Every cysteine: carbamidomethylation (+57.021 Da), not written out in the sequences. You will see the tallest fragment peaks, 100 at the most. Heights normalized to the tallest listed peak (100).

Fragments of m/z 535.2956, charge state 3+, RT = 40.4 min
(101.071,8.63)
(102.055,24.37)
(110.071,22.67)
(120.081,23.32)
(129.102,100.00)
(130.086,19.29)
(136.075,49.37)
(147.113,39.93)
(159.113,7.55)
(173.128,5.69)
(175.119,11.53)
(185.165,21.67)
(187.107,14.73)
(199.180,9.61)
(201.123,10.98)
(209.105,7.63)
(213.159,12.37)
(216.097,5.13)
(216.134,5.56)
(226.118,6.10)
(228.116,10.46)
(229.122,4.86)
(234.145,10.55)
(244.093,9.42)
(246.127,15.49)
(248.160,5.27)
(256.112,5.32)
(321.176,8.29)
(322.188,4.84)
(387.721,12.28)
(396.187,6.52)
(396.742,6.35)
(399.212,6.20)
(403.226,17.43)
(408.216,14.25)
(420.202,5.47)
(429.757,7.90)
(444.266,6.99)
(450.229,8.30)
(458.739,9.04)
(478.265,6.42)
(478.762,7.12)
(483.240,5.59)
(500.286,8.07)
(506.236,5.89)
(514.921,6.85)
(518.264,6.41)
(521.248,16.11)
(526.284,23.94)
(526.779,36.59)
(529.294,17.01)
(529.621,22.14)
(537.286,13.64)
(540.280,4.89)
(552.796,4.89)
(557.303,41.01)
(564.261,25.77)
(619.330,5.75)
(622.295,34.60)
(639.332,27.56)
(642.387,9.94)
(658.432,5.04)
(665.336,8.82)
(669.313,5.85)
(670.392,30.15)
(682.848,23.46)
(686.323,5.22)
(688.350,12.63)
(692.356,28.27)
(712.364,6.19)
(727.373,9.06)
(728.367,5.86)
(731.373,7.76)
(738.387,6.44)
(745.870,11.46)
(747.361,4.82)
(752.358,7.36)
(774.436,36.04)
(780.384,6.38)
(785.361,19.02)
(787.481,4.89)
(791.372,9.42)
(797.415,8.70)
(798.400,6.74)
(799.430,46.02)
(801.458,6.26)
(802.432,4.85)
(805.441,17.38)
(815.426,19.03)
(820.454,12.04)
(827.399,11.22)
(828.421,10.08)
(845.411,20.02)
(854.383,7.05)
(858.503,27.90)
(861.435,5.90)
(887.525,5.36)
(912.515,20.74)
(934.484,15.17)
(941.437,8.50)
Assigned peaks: y1 +K at 147.113 | y2 +S at 234.145 | y3 +S at 321.176 | y5 +NE at 564.261 | y6 +K at 692.356 | y7 +L at 805.441 | y7++ at 403.226 | y8 +E at 934.484 | y10++ +GI at 552.796 | b4 at 500.286 | b5 +G at 557.303 | b6 +I at 670.392 | b7 +E at 799.430 | b8 +L at 912.515 | y1-H2O at 129.102 | y1-NH3 at 130.086 | y2-H2O at 216.134 | y8-H2O++ at 458.739 | b5-NH3 at 540.280 | parent-H2O+++ at 529.294 | parent-NH3+++ at 529.621 | parent++ at 802.432 | E immonium at 102.055
ID: RLTEGIELKNESSK
Reliability: firm
Molecular formula: C67H118N20O25
Monoisotopic mass: 1602.8577 Da
Mass error: +4.5 ppm
Bond coverage: 9 of 13
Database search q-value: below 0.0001

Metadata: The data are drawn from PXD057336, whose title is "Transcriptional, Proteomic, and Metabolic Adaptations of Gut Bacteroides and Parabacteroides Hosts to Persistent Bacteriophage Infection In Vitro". The proteins were cleaved with trypsin. MS instrument: Orbitrap Exploris 480 | fragmentation: HCD.